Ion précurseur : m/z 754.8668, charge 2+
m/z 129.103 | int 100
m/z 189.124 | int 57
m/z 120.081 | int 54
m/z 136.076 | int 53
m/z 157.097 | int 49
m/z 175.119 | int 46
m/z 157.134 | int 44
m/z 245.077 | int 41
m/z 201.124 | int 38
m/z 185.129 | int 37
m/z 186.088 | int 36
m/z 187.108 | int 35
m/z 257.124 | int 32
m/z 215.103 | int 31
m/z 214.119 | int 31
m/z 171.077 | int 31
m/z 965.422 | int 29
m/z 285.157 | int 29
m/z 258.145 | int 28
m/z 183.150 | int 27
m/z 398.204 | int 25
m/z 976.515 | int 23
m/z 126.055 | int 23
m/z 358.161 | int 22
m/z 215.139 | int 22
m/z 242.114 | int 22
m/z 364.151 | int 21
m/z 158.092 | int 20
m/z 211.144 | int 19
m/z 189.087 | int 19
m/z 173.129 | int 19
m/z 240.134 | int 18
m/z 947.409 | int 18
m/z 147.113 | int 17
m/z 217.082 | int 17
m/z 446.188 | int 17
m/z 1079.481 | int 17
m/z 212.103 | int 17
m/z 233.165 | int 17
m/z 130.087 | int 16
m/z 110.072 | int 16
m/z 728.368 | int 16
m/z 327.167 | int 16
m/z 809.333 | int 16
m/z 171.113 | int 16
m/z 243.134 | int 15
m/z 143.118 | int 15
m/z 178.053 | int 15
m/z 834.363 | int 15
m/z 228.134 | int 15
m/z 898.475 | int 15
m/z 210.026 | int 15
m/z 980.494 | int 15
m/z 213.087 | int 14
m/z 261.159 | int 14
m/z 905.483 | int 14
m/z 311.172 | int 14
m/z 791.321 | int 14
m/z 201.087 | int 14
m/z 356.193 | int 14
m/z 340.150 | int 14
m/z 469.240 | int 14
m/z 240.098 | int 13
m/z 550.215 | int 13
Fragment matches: y2 +IG at 189.124; b2 +GV at 157.097; b3 +T at 258.145; b10 at 965.422; y2-H2O at 171.113; b3-H2O at 240.134; b4-H2O at 327.167; b5-H2O at 398.204; b6-H2O at 469.240; b10-H2O at 947.409; a2 at 129.103; NAA internal at 257.124; AVN internal at 285.157; AVNA internal at 356.193; YEA internal at 364.151; immonium Y at 136.076
Best match: GVTSAADYEAVNAAIG
Certainty: fair, 80%
Next best: other - speculative, 20%
Observed mass: 1507.719 Da

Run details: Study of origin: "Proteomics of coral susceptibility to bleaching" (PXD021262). Digested with trypsin. Instrument used: Q Exactive. Fragmentation used: HCD.